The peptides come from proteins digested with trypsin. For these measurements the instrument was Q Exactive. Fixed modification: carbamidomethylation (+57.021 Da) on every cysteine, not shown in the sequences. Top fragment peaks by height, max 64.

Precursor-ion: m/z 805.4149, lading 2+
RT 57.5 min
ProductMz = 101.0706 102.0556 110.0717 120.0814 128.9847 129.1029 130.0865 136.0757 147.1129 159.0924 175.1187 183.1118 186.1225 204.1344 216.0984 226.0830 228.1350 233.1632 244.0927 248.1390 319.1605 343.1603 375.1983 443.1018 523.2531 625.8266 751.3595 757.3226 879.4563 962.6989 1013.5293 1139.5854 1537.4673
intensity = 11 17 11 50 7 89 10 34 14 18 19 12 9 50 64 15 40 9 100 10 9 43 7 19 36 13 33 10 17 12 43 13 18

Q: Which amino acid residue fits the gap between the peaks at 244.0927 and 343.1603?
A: A gap of 99.0676 fits valine (V), residue mass 99.0684.

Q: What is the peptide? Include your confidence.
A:
  NEVQFIKDLGFDGK - almost certain, 99%

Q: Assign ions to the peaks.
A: imm Q (101.0706), imm E (102.0556), imm F (120.0814), y(1)-H2O (129.1029), y(1)-NH3 (130.0865), y(1) (147.1129), y(2)-H2O (186.1225), y(2) (204.1344), a(2) (216.0984), b(2)-H2O (226.0830), VQ internal (228.1350), b(2) (244.0927), y(3) (319.1605), b(3) (343.1603), y(5) (523.2531), y(11)-NH3²⁺ (625.8266), y(7) (751.3595), y(8) (879.4563)